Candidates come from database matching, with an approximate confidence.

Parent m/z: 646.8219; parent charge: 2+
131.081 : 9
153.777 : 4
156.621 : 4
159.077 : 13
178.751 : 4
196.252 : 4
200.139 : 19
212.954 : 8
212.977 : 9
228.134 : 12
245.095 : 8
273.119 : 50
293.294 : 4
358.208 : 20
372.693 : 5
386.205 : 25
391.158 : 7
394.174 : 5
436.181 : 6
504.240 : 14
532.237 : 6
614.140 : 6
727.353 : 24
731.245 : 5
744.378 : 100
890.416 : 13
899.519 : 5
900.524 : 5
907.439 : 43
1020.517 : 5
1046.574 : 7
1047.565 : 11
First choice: SANIYPNFRPN
Match probability: 0.99
Formula: C58H85N17O17 | Calculated monoisotopic mass: 1291.6309 Da | Intensity explained: 72% | Bond coverage: 5 of 10 | Observed mass: 1291.629 Da | Cleavage: one end was not made by the enzyme | Stretches of unproven order: S1-A2, P6-F8, R9-N11
Annotated peaks:
131.081 : 9 a2
153.777 : 4 ?
156.621 : 4 ?
159.077 : 13 b2
178.751 : 4 ?
196.252 : 4 ?
200.139 : 19 int NI-28
212.954 : 8 ?
212.977 : 9 ?
228.134 : 12 int NI
245.095 : 8 ?
273.119 : 50 b3
293.294 : 4 ?
358.208 : 20 a4
372.693 : 5 y6^2
386.205 : 25 b4
391.158 : 7 ?
394.174 : 5 ?
436.181 : 6 ?
504.240 : 14 ?
532.237 : 6 b5-17
614.140 : 6 ?
727.353 : 24 y6-17
731.245 : 5 ?
744.378 : 100 y6
890.416 : 13 ?
899.519 : 5 ?
900.524 : 5 ?
907.439 : 43 b8
1020.517 : 5 y8
1046.574 : 7 ?
1047.565 : 11 ?

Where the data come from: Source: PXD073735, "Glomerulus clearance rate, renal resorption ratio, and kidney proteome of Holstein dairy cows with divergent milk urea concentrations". The sample was prepared from Bos taurus. Conditions of this sample: strain: German Holstein; material: kidney cortex and medulla; medium: total mixed ration, 15% crude protein. Peptides were produced with trypsin as the protease. The instrument used was Q Exactive HF.